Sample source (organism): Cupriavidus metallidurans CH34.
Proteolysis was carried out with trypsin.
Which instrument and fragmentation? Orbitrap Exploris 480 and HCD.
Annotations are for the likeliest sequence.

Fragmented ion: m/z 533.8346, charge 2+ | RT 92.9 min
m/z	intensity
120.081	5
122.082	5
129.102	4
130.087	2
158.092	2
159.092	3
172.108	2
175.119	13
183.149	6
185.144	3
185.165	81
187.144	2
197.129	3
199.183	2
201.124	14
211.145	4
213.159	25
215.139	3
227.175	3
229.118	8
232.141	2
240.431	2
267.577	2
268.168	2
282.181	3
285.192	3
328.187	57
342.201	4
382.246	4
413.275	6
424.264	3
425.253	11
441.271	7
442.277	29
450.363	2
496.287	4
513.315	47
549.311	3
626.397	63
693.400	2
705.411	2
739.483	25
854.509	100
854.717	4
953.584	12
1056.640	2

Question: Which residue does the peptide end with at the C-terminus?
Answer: R, that is, arginine.

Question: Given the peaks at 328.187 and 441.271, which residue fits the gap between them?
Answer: The gap amounts to 113.084; the matching residue is leucine or isoleucine (L/I) at residue mass 113.084.

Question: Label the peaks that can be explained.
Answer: y8 854.509, a2 185.165, y6 626.397, b3 328.187, y5 513.315, y4 442.277, b2 213.159, y7 739.483, internal DI-CO 201.124, y1 175.119, y9 953.584, y4-NH3 425.253, internal DI 229.118, b4 441.271, a4 413.275, internal PI-CO 183.149, internal DII 342.201, internal PI 211.145, y5-NH3 496.287, internal II 227.175, y4-H2O 424.264, internal IAP 282.181, y1-NH3 158.092, internal II-CO 199.183, y2 232.141, internal PIG 268.168

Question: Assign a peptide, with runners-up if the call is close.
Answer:
1) IVDIIAPIGR: almost certain